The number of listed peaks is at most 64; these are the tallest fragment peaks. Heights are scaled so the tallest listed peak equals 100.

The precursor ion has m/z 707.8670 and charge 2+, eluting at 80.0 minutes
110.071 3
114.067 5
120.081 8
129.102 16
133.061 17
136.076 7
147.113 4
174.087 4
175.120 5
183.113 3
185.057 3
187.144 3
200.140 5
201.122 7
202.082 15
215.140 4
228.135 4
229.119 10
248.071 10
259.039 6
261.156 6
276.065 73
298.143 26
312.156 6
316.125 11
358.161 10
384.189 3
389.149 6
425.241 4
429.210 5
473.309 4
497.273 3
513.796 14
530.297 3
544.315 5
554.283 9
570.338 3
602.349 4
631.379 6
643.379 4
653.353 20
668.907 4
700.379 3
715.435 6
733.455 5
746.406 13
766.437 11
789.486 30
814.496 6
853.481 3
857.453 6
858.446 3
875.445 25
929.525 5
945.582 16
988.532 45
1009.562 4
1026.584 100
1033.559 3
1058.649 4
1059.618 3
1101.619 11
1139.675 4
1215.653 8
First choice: DC(+57.02)IPDVLEVINK
Chance of being right: 99%
Modified residues: carbamidomethylation on C2 | Calculated mass: 1413.7174 Da | Mass error: +1.5 ppm | Intensity explained: 45% | Backbone bonds with an ion: 9 of 11 | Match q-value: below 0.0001 | Source protein: Oncostatin-M-specific receptor subunit beta (Osmr, O70458) | Location: 797-808
What each peak is: y1-H2O = 129.102 | y1 = 147.113 | a2 = 248.071 | y2 = 261.156 | b2 = 276.065 | int(PDV) = 312.156 | b3 = 389.149 | int(IPDV) = 425.241 | y4 = 473.309 | y9²⁺ = 513.796 | int(PDVLE) = 554.283 | y10²⁺ = 570.338 | y5 = 602.349 | int(PDVLEV) = 653.353 | y6 = 715.435 | y7 = 814.496 | y8 = 929.525 | y9-NH3 = 1009.562 | y9 = 1026.584 | y10 = 1139.675

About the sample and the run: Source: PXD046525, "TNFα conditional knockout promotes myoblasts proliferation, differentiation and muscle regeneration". Material from Mus musculus was analysed. Sample details: material: primary myoblasts; genotype: floxed control (Tnf flox); time: 2 days differentiation; extract: cytoplasmic protein fraction. The proteins were cleaved with trypsin. The peptide ions were fragmented by HCD; the mass spectrometer was Orbitrap Exploris 480.